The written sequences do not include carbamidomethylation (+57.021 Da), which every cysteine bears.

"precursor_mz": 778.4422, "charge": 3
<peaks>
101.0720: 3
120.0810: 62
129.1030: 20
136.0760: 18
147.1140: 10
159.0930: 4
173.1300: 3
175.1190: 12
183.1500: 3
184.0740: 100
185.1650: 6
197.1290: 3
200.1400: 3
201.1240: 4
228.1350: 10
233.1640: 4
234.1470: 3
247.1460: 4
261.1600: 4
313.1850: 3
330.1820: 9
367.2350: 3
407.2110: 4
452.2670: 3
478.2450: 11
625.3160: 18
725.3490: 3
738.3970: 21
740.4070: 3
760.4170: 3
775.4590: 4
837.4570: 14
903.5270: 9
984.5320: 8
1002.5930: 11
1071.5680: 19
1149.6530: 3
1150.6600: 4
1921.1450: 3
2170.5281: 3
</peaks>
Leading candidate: KVLAYTVAGVFLSFVIFATMR - 99%
Formula: C113H177N25O26S
Precursor error: +1.3 ppm
Cleavages seen: 12 of 20
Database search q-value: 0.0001
Source protein: Cytochrome c oxidase subunit 5, mitochondrial (cya-4, P06810)
Protein positions: 100-120
Measured neutral mass: 2332.305 Da
Fragment assignments: F immonium = 120.0810, Y immonium = 136.0760, TV-CO internal = 173.1300, y1 = 175.1190, TV internal = 201.1240, VAG internal = 228.1350, FL-CO internal = 233.1640, VF internal = 247.1460, FL internal = 261.1600, y3 = 407.2110, b9²⁺ = 452.2670, y4 = 478.2450, y5 = 625.3160, y6 = 738.3970, b14-NH3²⁺ = 740.4070, b7 = 775.4590, y7 = 837.4570, b9 = 903.5270, y8 = 984.5320, b10 = 1002.5930, y9 = 1071.5680, b11 = 1149.6530, b11 isotope = 1150.6600

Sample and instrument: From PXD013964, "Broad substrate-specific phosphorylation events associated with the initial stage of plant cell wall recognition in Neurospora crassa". Sample species: Neurospora crassa. Proteolysis was carried out with trypsin. The instrument was Q Exactive.